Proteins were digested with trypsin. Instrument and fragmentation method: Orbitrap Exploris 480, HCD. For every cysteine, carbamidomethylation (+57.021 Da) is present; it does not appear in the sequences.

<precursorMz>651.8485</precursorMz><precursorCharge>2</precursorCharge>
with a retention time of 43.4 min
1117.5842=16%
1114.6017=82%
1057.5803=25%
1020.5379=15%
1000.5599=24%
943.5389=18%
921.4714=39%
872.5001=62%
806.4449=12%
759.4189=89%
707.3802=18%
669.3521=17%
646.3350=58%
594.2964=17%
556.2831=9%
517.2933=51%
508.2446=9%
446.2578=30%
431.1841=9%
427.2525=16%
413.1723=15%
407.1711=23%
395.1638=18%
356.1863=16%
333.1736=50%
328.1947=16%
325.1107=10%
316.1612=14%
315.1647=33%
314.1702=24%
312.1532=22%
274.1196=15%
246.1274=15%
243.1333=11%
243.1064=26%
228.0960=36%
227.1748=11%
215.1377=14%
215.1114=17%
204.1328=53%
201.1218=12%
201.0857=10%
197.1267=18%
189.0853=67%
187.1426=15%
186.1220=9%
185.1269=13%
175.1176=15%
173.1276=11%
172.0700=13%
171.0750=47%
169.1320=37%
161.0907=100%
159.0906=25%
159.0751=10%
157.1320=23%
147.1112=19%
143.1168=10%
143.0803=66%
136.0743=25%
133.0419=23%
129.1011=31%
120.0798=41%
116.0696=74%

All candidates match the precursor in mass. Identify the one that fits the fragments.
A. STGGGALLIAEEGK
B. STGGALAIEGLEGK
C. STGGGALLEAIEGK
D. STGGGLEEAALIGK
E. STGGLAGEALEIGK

It's C: STGGGALLEAIEGK. b and y ions that find a matching peak: 12 for A, 8 for B, 14 for C, 7 for D and 8 for E.

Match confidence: 99%
Peak annotations: 129.10 y1-H2O+; 147.11 y1+; 157.13 int AL-CO; 159.08 int TG; 161.09 a2+; 171.08 b2-H2O+; 172.07 int GGG; 185.13 int AL; 186.12 y2-H2O+; 189.09 b2+; 201.09 int EA; 204.13 y2+; 215.14 int LE-CO; 227.17 int LL; 228.10 b3-H2O+; 243.11 int GGGA; 243.13 int LE; 314.17 int LEA; 315.16 y3-H2O+; 333.17 y3+; 413.17 b6-H2O+; 427.25 int ALLE; 431.18 b6+; 446.26 y4+; 517.29 y5+; 646.34 y6+; 759.42 y7+; 872.50 y8+; 943.54 y9+; 1000.56 y10+; 1057.58 y11+; 1114.60 y12+